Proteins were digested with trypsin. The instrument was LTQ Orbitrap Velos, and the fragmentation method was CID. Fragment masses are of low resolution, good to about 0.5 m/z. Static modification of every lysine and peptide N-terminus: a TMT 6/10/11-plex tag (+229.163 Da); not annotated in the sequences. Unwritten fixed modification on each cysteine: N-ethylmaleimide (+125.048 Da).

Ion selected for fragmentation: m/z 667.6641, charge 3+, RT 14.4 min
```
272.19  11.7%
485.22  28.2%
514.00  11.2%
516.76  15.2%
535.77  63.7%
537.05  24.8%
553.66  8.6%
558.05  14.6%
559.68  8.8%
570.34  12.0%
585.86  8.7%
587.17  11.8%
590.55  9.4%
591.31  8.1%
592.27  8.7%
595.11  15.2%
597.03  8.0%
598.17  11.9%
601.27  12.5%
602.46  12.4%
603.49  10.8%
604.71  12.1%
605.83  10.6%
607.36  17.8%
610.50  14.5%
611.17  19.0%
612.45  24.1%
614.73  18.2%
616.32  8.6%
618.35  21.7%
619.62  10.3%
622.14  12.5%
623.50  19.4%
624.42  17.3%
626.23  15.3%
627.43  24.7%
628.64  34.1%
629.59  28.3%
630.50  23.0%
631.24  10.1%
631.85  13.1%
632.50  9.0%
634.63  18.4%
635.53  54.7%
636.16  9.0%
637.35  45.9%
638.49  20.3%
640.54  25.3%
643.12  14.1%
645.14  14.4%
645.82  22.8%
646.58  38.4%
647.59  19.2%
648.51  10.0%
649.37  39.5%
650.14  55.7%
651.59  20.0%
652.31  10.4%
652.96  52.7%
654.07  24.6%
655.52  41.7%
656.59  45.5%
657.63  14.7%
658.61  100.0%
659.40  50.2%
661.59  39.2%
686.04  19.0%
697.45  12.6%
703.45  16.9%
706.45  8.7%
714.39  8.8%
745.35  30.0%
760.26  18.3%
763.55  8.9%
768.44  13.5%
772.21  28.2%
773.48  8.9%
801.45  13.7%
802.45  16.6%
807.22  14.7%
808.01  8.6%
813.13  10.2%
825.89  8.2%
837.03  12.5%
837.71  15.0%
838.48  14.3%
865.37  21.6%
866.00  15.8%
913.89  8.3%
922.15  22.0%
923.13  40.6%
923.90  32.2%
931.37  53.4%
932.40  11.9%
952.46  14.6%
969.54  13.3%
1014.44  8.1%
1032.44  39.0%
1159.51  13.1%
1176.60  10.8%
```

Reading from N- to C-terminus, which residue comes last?
R, that is, arginine.

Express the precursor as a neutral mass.
1999.970 Da, i.e. (m/z − 1.00728) × 3.

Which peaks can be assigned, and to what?
y_2 272.19, y_5 570.34, y_6 627.43, y_7 714.39, y_10 969.54, y_10 2+ 485.22, y_11 2+ 535.77, y_13 2+ 628.64, b_3 616.32, b_4 745.35, b_5 802.45, b_6 931.37, b_7 1032.44, b_15 2+ 865.37, b_16 2+ 913.89, b_7-H2O 1014.44, b_10-H2O 2+ 635.53, precursor-H2O 3+ 661.59, b_6 isotope 932.40

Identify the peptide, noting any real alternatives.
CASEGETPSASGAARPR
Est. probability: 0.99

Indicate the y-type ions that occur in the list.
y2, y5, y6, y7, y10, y11 and y13.

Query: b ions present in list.
b3, b4, b5, b6, b7, b15 and b16.

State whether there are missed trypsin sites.
No missed sites.

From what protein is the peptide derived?
Beta-1,3-galactosyltransferase 6 (B3galt6, Q91Z92), residues 32 to 48.